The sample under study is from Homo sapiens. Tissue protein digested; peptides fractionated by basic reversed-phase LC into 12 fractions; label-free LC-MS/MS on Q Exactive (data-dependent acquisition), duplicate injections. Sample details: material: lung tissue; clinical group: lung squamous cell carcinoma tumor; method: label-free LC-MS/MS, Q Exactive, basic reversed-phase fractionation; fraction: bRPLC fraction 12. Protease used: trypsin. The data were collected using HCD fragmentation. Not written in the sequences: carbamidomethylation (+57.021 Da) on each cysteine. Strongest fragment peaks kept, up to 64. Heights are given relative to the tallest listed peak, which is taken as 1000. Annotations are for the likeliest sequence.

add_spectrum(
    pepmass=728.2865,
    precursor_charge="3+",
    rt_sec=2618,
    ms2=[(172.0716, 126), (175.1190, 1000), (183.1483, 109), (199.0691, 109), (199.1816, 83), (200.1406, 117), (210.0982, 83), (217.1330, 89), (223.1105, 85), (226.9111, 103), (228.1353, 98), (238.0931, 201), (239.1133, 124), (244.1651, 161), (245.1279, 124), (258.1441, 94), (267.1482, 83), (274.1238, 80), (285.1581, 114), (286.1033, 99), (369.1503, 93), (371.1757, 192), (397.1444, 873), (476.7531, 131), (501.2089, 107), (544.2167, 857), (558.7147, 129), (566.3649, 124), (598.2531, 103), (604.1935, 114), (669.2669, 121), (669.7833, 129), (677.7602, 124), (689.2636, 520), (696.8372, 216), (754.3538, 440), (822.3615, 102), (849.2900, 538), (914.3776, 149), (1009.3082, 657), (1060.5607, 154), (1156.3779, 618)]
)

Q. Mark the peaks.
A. [(175.1190, "y1+ +R"), (689.2636, "y5+"), (849.2900, "y6+ +C"), (1009.3082, "y7+ +C"), (1156.3779, "y8+ +F"), (397.1444, "b3+ +(carb)-DTH"), (544.2167, "b4+ +F"), (754.3538, "b6+ +PI"), (914.3776, "b7+ +C"), (369.1503, "a3+"), (217.1330, "int(FP-CO)"), (239.1133, "int(TH)"), (245.1279, "int(FP)"), (274.1238, "int(IC)"), (371.1757, "int(PIC)")]

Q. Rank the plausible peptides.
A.
1. (carb)-DTHFPICIFCCGCCHR (confidence 99%)

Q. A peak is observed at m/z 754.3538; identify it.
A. Ion: b6+. m/z: 754.3538. Corresponds to the first 6 residues (DTHFPI), charge 1+.

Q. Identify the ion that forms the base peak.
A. m/z 175.1190 corresponds to y1+, i.e. the last residue (R), charge 1+.

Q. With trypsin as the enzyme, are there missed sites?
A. Count: 0.